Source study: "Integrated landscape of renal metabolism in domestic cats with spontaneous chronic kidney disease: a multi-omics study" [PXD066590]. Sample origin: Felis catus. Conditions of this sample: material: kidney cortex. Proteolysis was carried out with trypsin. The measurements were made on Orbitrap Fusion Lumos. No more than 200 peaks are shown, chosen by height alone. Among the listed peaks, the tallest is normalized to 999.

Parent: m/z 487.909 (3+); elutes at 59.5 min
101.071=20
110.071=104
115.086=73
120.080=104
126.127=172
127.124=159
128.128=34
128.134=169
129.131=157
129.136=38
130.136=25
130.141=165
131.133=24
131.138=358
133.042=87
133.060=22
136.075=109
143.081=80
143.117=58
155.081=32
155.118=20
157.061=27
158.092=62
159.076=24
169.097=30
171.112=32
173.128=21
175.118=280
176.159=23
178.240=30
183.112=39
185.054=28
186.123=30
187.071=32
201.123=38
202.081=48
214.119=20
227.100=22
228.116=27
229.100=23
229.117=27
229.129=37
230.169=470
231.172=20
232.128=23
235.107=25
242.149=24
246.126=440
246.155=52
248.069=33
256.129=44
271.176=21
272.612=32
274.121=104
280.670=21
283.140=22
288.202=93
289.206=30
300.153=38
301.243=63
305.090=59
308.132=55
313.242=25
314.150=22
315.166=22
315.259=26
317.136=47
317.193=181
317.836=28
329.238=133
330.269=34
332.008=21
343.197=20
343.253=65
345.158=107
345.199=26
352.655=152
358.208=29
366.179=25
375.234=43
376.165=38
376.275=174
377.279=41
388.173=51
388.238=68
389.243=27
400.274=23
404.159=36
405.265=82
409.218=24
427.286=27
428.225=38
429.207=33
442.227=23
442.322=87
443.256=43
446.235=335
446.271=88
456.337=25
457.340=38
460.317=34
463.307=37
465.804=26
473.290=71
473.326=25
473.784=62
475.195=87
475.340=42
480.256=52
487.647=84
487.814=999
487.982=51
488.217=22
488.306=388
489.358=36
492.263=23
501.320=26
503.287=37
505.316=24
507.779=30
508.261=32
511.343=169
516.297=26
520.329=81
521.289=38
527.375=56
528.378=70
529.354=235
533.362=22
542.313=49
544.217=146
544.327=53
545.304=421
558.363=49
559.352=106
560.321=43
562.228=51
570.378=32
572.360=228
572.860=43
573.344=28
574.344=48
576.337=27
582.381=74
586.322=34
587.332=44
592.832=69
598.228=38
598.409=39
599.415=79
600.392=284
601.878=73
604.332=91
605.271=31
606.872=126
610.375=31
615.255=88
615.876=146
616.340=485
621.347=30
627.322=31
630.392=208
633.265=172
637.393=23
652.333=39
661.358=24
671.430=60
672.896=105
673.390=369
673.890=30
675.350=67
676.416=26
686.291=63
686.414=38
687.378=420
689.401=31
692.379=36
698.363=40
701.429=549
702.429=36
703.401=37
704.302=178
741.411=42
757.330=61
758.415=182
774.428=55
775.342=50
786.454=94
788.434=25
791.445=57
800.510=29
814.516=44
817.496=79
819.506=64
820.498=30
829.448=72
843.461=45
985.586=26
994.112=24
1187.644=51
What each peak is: 175.12: y1 +R | 246.16: y2 +A | 317.19: y3 +A | 446.24: y4 +E | 545.30: y5 +V | 616.34: y6 +A | 687.38: y7 +A | 758.42: y8 +A | 829.45: y9 +A | 248.07: b2 +C[Carbamidomethyl]S | 305.09: b3 +G | 404.16: b4 +V | 475.20: b5 +A | 562.23: b6 +S | 633.27: b7 +A | 704.30: b8 +A | 775.34: b9 +A | 158.09: y1-NH3 | 229.13: y2-NH3 | 428.23: y4-H2O | 429.21: y4-NH3 | 544.22: b6-H2O | 615.26: b7-H2O | 686.29: b8-H2O | 757.33: b9-H2O | 133.04: a1 | 376.17: a4 | 605.27: a7 | 214.12: int AAA | 242.15: int AAV | 300.15: int AVE | 315.17: int SGVA | 126.13: reporter ion | 127.12: reporter ion | 128.13: reporter ion | 128.13: reporter ion | 129.13: reporter ion | 129.14: reporter ion | 130.14: reporter ion | 130.14: reporter ion | 131.13: reporter ion | 131.14: reporter ion
Leading candidate: C[Carbamidomethyl]SGVASAAAAAVEAAR
Probability: 0.99
Modified residues: carbamidomethylation on C1
Bonds covered: 14 of 15
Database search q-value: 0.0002
From protein: Nicotinate-nucleotide pyrophosphorylase [carboxylating] (QPRT, A0ABI8AAB2)
Organism: Felis catus
Residues whose order the peaks leave open: C1-S2